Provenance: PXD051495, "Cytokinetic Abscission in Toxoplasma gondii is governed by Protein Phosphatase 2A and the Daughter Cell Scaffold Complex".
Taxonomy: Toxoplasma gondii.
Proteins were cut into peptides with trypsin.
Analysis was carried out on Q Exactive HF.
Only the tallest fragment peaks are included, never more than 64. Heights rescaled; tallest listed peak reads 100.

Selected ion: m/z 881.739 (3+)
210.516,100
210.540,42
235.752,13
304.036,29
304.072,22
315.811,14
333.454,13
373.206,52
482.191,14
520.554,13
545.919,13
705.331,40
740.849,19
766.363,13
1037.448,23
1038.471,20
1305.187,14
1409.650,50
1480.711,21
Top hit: ETESATDAGTTVAPSDTQSNAHVPEK
Estimated confidence: toss-up, 60%
Peak labels: y3 = 373.21 | y13 = 1409.65 | y13++ = 705.33 | y14 = 1480.71 | y14++ = 740.85